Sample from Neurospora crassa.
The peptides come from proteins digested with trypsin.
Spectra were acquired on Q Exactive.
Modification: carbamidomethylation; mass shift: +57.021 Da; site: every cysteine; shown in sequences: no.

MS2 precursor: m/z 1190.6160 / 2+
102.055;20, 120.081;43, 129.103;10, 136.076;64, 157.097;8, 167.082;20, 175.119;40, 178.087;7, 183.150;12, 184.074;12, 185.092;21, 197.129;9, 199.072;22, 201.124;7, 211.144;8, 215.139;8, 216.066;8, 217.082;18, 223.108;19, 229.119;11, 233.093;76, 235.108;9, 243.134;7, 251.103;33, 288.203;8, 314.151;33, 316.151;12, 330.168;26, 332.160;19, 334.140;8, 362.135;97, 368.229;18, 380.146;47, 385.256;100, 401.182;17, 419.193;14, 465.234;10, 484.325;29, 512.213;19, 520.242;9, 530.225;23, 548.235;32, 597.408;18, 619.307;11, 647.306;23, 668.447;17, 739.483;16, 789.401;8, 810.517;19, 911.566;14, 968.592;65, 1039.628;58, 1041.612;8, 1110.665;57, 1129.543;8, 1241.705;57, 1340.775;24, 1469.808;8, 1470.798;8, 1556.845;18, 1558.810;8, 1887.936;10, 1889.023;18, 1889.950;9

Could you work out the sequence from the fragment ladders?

The 2+ precursor at m/z 1190.6160 corresponds to a neutral mass of 2379.217 Da.

Take water plus a proton (19.018) as the start and read the y series from the C-terminus:
y1 175.119: +156.101 = R
y2 288.203: +113.084 = L/I
y3 385.256: +97.053 = P
y4 484.325: +99.069 = V
y5 597.408: +113.083 = L/I
y6 668.447: +71.039 = A
y7 739.483: +71.036 = A
y8 810.517: +71.034 = A
y9 911.566: +101.049 = T
y10 968.592: +57.026 = G
y11 1039.628: +71.036 = A
y12 1110.665: +71.037 = A
y13 1241.705: +131.040 = M
y14 1340.775: +99.070 = V
y15 1469.808: +129.033 = E
y16 1556.845: +87.037 = S
Remaining mass between the last y ion and MH+: 823.38 = a gap (residues unknown)

b ions in order from the N-terminus, measured from a proton (1.007):
b2 251.103: +250.096 = possibly S + Y
b3 380.146: +129.043 = E

Joining the ladders at b 380.146 and y 1556.845: 444.24 = a gap (residues unknown)

Combined: [250.096 Da]E[444.24 Da]SEVMAAGTAAALVPLR. These steps give only the mass of each gap. L is written for L/I.

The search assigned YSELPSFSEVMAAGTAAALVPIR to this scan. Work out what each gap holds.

YS weighs 250.095, for the gap of 250.096.
LPSF weighs 444.237, for the gap of 444.24.
Total: 2379.214 Da calculated, 2379.217 Da from the precursor.

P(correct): 99%
Fragment assignments:
- 175.119: y1
- 288.203: y2
- 385.256: y3
- 484.325: y4
- 597.408: y5
- 668.447: y6
- 739.483: y7
- 810.517: y8
- 911.566: y9
- 968.592: y10
- 1039.628: y11
- 1110.665: y12
- 1241.705: y13
- 1340.775: y14
- 1469.808: y15
- 1556.845: y16
- 251.103: b2
- 380.146: b3
- 368.229: y3-NH3
- 233.093: b2-H2O
- 362.135: b3-H2O
- 223.108: a2
- 157.097: PS-CO internal
- 167.082: PS-H2O internal
- 183.150: LP-CO internal
- 185.092: PS internal
- 197.129: VP internal
- 199.072: SE-H2O internal
- 201.124: EV-CO internal
- 211.144: LP internal
- 215.139: EL-CO internal
- 217.082: SE internal
- 229.119: EV internal
- 235.108: SF internal
- 243.134: EL internal
- 314.151: PSF-H2O internal
- 316.151: SEV internal
- 330.168: SEL internal
- 332.160: PSF internal
- 419.193: PSFS internal
- 548.235: PSFSE internal
- 647.306: PSFSEV internal
- 102.055: E immonium
- 120.081: F immonium
- 136.076: Y immonium